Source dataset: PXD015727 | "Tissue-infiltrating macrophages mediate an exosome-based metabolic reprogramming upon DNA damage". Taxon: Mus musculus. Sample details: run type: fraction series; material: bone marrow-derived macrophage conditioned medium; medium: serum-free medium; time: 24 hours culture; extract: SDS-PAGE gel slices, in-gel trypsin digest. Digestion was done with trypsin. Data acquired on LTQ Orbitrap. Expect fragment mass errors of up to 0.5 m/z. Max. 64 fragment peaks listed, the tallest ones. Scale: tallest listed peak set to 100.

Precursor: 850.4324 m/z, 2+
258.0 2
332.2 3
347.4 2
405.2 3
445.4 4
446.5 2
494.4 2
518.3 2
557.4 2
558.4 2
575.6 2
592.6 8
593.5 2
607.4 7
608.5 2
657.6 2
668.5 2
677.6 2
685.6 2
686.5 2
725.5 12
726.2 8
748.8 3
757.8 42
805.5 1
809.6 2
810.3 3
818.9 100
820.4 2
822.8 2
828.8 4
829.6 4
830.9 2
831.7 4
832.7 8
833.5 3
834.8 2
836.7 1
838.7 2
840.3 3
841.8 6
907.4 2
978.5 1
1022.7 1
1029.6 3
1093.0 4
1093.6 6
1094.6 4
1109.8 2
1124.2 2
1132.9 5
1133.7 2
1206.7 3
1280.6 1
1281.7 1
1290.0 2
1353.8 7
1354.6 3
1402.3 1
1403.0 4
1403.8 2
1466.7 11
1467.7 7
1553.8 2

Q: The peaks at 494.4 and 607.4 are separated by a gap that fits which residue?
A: They sit 113.0 apart, and that matches leucine or isoleucine (L/I) (residue mass 113.1).

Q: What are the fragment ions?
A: {"y4": 494.4, "y5": 607.4, "y10": 1109.8, "y14 2+": 757.8, "b10": 978.5, "b11": 1093.6, "b12": 1206.7, "b13": 1353.8, "b14": 1466.7, "b15": 1553.8, "y5 iso1": 608.5, "b11 iso1": 1094.6, "b13 iso1": 1354.6, "b14 iso1": 1467.7}

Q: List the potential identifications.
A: {"ADLSGM[Oxidation]SGSRDLFISK": "near certain"}

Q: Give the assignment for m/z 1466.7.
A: The ion at m/z 1466.7 is b14, corresponding to the first 14 residues (ADLSGMSGSRDLFI), charge 1+.

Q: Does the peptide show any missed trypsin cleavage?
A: Missed after R10; count 1.